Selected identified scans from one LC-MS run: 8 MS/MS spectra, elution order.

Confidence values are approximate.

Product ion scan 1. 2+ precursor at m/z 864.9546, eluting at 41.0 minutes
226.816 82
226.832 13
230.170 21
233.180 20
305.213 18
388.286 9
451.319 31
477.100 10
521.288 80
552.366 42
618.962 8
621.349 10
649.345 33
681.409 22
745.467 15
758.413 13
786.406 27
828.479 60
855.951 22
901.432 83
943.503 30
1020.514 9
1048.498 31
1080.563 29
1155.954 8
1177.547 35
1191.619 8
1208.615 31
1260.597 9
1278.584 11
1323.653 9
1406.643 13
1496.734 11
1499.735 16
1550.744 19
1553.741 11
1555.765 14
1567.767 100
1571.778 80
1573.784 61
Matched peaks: 451.319 y1, 552.366 y2, 681.409 y3, 828.479 y4, 943.503 y5, 1080.563 y6, 1208.615 y7, 1323.653 y8, 521.288 b2, 649.345 b3, 786.406 b4, 901.432 b5, 1048.498 b6, 1177.547 b7, 1278.584 b8, 621.349 a3, 758.413 a4, 855.951 precursor-H2O^2+, 305.213 tag ion
Top candidate: [TMTpro]-TDQHDFETK[TMTpro] (99%)

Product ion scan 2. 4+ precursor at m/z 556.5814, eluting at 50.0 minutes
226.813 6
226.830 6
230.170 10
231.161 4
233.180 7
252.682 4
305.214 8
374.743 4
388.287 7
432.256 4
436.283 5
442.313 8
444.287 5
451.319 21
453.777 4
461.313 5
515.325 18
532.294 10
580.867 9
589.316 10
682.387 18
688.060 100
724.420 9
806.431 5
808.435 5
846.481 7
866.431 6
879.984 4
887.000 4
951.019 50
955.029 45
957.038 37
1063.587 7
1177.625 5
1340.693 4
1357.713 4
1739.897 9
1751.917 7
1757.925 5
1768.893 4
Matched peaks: 451.319 y1, 442.313 y2^2+, 580.867 y4^2+, 724.420 y7^2+, 846.481 y9^2+, 461.313 b1, 231.161 b1^2+, 432.256 b5^2+, 1063.587 b7, 532.294 b7^2+, 1177.625 b8, 589.316 b8^2+, 1340.693 b9, 887.000 b10^2+, 515.325 b2-NH3, 305.214 tag ion
Top candidate: [TMTpro]-RAPFSAENYK[TMTpro]K[TMTpro] (99%)

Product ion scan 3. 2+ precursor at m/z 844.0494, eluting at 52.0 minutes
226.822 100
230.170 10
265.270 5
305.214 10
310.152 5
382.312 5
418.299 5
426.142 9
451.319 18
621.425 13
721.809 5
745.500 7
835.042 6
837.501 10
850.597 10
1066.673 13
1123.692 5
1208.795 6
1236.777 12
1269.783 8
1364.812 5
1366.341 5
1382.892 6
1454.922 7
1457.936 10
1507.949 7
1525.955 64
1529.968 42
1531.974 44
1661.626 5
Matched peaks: 451.319 y1, 621.425 y3, 837.501 y5, 418.299 b1, 850.597 b2, 1066.673 b4, 1123.692 b5, 1236.777 b6, 835.042 precursor-H2O^2+, 305.214 tag ion
Top candidate: [TMTpro]-LK[TMTpro]SEGIK[TMTpro] (95%)

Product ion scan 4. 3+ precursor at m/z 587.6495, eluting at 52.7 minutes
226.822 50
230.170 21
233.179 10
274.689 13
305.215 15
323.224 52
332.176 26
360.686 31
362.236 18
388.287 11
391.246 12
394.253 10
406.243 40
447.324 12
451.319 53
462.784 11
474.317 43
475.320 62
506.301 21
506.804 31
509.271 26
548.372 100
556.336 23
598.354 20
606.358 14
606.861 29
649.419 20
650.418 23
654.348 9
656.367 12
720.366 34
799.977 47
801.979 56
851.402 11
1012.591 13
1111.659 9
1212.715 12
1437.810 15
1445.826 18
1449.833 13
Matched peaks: 451.319 y1, 598.354 y2, 362.236 b1, 509.271 b2, 720.366 b5, 851.402 b6, 656.367 b5-CH4SO, 305.215 tag ion
Top candidate: [TMTpro]-GM[Oxidation]PGGMAQLM[Oxidation]K[TMTpro] (99%)

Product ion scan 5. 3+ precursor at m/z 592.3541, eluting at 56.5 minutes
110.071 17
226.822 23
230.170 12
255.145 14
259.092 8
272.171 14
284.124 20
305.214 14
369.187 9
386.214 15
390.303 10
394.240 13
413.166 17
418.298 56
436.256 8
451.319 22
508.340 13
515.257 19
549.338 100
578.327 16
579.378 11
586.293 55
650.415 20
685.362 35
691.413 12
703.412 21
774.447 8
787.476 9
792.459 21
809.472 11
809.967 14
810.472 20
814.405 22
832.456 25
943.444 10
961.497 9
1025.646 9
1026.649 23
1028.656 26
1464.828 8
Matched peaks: 451.319 y1, 579.378 y2, 650.415 y3, 787.476 y4, 394.240 y4^2+, 436.256 b1, 578.327 b3, 691.413 b4, 792.459 b5, 774.447 b5-H2O, 110.071 immonium H, 305.214 tag ion
Top candidate: [TMTpro]-MAALTPVHAQK[TMTpro] (99%)
Likely co-fragmented peptide: [TMTpro]-LMPGEEEVAENPR (3+), giving 272.171 y2, 386.214 y3, 515.257 y4, 549.338 b2, 586.293 y5, 685.362 y6, 703.412 b4, 814.405 y7, 832.456 b5, 943.444 y8, 961.497 b6

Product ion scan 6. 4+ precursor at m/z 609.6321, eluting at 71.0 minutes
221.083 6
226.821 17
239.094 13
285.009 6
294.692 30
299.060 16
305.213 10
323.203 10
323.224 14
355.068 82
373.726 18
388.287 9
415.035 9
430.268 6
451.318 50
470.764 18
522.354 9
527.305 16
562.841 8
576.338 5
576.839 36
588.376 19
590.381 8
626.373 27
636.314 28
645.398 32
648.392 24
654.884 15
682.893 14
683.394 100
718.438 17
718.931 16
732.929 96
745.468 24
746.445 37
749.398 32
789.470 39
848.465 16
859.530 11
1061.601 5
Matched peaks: 451.318 y1, 648.392 y6^2+, 859.530 y10^2+, 590.381 b3, 718.438 b4, 745.468 y8-H2O^2+, 305.213 tag ion
Top candidate: [TMTpro]-VSVQPLIVPADK[TMTpro]EK[TMTpro] (90%)

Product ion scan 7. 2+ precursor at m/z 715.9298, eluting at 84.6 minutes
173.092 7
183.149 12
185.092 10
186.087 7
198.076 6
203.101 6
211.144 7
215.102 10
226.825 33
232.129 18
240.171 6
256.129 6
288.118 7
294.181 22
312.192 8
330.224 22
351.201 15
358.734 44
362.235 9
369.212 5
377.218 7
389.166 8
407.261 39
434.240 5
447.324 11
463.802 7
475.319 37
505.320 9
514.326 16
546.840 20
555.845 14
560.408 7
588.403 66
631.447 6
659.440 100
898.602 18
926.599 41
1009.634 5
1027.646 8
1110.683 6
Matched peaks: 232.129 y2, 362.235 b1, 475.319 b2, 588.403 b3, 659.440 b4, 926.599 b7, 1027.646 b8, 215.102 y2-NH3, 1009.634 b8-H2O, 1110.683 b9-H2O, 447.324 a2, 560.408 a3, 631.447 a4, 898.602 a7, 173.092 int(TA), 183.149 int(PL-CO), 185.092 int(TT-H2O), 186.087 int(AN), 203.101 int(TT), 211.144 int(PL), 294.181 int(PLT-H2O), 312.192 int(PLT), 369.212 int(GPLT)
Top candidate: [TMTpro]-GLLAGPLTTANV (99%)

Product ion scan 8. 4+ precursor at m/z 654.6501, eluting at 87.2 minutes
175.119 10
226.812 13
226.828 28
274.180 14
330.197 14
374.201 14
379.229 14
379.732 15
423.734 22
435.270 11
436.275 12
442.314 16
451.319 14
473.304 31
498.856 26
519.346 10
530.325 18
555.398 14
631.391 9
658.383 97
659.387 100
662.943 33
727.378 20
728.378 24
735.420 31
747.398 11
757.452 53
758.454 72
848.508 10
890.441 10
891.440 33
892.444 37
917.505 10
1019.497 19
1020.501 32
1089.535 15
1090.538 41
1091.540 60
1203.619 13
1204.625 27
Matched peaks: 451.319 y1, 442.314 y2^2+, 498.856 y3^2+, 555.398 y4^2+, 662.943 y6^2+, 519.346 b2, 735.420 b4, 848.508 b5
Top candidate: [TMTpro]-TISEIDSQISQLIK[TMTpro]K[TMTpro] (90%)

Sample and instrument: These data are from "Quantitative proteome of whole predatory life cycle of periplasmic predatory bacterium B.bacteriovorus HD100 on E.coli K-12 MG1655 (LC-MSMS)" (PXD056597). Sample origin: Bdellovibrio bacteriovorus HD100. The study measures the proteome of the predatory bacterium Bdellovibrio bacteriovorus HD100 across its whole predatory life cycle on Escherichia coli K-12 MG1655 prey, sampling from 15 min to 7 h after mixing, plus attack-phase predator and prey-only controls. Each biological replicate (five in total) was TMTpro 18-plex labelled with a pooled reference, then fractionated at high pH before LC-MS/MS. The protease here was trypsin. Mass spectrometer used: Orbitrap Fusion Lumos.